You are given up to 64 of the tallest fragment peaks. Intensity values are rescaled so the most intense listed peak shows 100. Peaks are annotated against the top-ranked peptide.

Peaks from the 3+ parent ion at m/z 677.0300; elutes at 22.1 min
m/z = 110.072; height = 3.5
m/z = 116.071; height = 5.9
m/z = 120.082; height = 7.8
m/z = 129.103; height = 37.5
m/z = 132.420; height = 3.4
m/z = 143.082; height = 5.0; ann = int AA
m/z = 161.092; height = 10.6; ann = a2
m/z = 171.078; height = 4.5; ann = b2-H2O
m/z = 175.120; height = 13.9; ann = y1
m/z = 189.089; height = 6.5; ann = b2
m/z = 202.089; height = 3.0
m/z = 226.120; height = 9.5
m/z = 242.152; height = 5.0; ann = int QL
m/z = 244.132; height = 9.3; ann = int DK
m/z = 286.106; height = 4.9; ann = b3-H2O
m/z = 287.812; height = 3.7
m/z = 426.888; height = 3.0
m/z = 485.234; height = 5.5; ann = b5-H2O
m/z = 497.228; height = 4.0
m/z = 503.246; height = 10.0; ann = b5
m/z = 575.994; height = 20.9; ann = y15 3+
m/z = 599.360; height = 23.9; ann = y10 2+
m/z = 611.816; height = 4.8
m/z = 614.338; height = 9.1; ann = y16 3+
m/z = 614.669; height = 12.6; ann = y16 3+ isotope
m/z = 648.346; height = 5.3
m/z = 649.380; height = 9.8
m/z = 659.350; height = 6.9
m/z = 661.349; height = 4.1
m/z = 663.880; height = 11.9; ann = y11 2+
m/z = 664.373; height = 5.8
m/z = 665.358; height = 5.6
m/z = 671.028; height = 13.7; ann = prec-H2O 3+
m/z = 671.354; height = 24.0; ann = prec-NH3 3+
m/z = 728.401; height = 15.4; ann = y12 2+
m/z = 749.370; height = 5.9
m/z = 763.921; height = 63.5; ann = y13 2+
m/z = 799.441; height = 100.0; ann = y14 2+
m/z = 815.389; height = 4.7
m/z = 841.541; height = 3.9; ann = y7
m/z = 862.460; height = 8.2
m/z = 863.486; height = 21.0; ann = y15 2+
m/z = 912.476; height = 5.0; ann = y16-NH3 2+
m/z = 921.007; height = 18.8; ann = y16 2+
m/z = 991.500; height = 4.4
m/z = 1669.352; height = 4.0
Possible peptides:
1) STDKAAEEAREQQLALLR	firm, 99%
Molecular formula: C84H145N27O31 | Monoisotopic mass: 2028.0600 Da | Share of listed intensity explained: 74% | Protein match: Uncharacterized protein (SAMN02745219_02005, A0A1M6HG52) | Protein positions: 31-48 | Measured neutral mass: 2028.068 Da | Residues whose order the peaks leave open: S1-T2, A9-E11, Q12-L17

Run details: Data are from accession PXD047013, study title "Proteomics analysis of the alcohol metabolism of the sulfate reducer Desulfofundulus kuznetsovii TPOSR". The sample is from Desulfofundulus sp. TPOSR. Sample conditions: strain: TPOSR (DSM 110707); genome: GCF_011393055.1; material: cells; treatment: lactate (20 mM) as electron donor; time: mid-exponential phase. Digestion enzyme: trypsin. How were the spectra acquired? On Orbitrap Exploris 480, using HCD.